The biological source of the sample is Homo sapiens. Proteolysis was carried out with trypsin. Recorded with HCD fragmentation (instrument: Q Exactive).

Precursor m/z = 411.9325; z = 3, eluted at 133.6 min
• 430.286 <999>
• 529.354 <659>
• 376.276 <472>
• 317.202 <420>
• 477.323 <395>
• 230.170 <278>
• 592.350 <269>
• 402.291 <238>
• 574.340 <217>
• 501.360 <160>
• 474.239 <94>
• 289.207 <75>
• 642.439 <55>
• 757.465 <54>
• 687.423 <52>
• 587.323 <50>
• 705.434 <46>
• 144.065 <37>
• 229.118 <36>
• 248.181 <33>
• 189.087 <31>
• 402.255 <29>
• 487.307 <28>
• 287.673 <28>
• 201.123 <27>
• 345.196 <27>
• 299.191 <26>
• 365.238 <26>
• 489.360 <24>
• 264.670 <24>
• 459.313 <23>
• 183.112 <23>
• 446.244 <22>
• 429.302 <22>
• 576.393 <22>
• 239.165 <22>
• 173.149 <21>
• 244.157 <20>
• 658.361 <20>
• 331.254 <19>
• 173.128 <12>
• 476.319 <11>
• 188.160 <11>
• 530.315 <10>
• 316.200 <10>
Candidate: (tmt)-SLVLDTK(tmt) - 0.99
Modifications: a TMT 6/10/11-plex tag on the N-terminus and a TMT 6/10/11-plex tag on K7; Theoretical neutral mass: 1232.7746 Da; Explained intensity: 87%; Bond coverage: 6 of 6; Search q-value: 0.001; Protein: Leukotriene A-4 hydrolase (LTA4H, P09960); Protein positions: 52-58; Stretches of unproven order: none
What each peak is: b2+ (430.286), b3+ (529.354), y1+ (376.276), b1+ (317.202), y2+ (477.323), whole tag (230.170), y3+ (592.350), a2+ (402.291), y3-H2O+ (574.340), a3+ (501.360), a1+ (289.207), b4+ (642.439), b5+ (757.465), y4-H2O+ (687.423), y4+ (705.434), internal-LD (229.118), y3-H2O++ (287.673), internal-LD-CO (201.123), y2-H2O+ (459.313), y2++ (239.165)